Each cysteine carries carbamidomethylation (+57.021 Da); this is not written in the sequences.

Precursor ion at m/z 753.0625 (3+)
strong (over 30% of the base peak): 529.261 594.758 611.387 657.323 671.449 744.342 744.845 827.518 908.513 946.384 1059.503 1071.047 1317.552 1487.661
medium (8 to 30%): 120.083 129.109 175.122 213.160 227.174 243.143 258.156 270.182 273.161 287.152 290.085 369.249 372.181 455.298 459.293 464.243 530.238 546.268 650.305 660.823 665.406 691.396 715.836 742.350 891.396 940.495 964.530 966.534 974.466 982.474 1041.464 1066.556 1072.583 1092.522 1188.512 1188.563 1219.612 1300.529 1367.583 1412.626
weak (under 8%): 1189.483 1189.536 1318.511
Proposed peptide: KGDEVQCEIEELGVIVNKVV
Conf.: 99%
Other candidates: none
Elemental formula: C97H165N25O34S
Precursor mass error: -0.7 ppm
Measured neutral mass: 2256.166 Da
Residues whose order the peaks leave open: K1-V5, C7-E8, I15-V16, N17-V20
Ion assignments:
ion	m/z
internal LGV	270.18
a3	273.16
internal GVIV	369.25
internal IVNK	455.30
y4	459.29
b5	529.26
b9++	530.24
b10++	594.76
b6	657.32
y6	671.45
b12++	715.84
b13++	744.34
b8	946.38
b9-H2O	1041.46
b10	1188.51
b11-NH3	1300.53
b11	1317.55
b12-H2O	1412.63
b13	1487.66

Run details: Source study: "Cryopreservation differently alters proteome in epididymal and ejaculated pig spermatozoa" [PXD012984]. organism=Sus scrofa domesticus. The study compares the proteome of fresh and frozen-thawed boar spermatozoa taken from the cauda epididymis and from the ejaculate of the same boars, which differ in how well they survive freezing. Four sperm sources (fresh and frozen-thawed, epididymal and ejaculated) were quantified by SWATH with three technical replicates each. Sperm pellets extracted in urea/thiourea/CHAPS buffer, cleaned by 1D SDS-PAGE, in-gel trypsin digestion; nanoLC C18 180 min gradient on TripleTOF 5600, data-dependent acquisition for the spectral library and SWATH for quantification. Conditions of this sample: material: spermatozoa. The digesting enzyme was trypsin. The mass spectrometer used for acquisition was TripleTOF 5600.